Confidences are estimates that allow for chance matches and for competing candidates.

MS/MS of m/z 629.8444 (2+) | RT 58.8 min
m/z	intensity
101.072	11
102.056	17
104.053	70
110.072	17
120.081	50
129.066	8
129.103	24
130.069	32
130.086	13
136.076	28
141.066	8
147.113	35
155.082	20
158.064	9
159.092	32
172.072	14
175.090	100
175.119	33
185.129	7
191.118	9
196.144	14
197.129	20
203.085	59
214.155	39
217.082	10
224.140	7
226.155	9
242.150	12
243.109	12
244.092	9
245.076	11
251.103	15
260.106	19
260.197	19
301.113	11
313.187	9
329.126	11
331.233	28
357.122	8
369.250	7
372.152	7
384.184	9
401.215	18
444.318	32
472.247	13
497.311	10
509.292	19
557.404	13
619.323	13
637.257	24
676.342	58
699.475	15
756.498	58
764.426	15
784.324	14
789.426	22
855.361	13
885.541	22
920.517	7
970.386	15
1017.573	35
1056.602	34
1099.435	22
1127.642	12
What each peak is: {"a2": 175.09, "Imm-M": 104.05, "b2": 203.09, "y8": 756.50, "y1": 147.11, "y11": 1056.60, "y4": 444.32, "y3": 331.23, "y1-H2O": 129.10, "y9": 885.54, "y2": 260.20, "b3": 260.11, "Imm-E": 102.06, "y7": 699.48, "y5": 557.40, "y1-NH3": 130.09, "internal AGN": 243.11, "y12": 1127.64, "internal GNE": 301.11, "internal GAAI": 313.19, "b4-NH3": 357.12, "internal AAIL": 369.25, "internal AGNE": 372.15}
What it could be:
- MAGNEGAAILALK	0.99
Modifications: none; Bonds covered: 11 of 12; From protein: Conserved domain protein (MXAN_5036, Q1D2D2); Measured neutral mass: 1257.674 Da

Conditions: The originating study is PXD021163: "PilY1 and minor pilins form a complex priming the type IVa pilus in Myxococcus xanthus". Taxon: Myxococcus xanthus DK 1622. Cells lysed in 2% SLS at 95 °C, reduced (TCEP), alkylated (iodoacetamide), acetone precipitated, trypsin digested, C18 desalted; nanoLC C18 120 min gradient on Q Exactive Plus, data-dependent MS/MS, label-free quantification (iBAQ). Conditions of this sample: strain: DK1622 derivative. Digestion: trypsin.